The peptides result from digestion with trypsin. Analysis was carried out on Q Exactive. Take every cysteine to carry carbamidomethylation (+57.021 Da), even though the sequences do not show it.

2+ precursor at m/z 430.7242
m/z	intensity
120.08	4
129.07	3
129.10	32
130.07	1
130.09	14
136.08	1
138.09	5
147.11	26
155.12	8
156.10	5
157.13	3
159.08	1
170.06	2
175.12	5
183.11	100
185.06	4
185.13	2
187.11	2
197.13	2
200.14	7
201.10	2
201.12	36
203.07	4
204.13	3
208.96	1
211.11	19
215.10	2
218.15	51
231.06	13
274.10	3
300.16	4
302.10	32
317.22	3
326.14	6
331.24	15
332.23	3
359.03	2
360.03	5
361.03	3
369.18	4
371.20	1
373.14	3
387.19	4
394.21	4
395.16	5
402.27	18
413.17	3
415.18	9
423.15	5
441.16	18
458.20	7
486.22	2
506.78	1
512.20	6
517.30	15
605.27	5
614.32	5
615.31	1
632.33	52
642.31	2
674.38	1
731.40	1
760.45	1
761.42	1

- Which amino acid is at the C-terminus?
  Lysine, K.

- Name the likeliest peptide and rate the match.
  EVDDAIAK (99%)

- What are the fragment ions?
  129.10 y_1-18; 130.09 y_1-17; 147.11 y_1; 157.13 internal AI-28; 185.13 internal AI; 187.11 internal VD-28; 200.14 y_2-18; 201.12 a_2; 203.07 internal DD-28; 211.11 b_2-18; 215.10 internal VD; 218.15 y_2; 231.06 internal DD; 300.16 internal DAI; 302.10 internal DDA; 326.14 b_3-18; 331.24 y_3; 402.27 y_4; 415.18 internal DDAI; 441.16 b_4-18; 512.20 b_5-18; 517.30 y_5; 614.32 y_6-18; 632.33 y_6; 731.40 y_7

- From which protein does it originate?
  Pyruvate dehydrogenase E1 component subunit alpha-1, mitochondrial (E1 ALPHA, P52901), residues 344 to 351 (not unique: other genes encoding it, 2).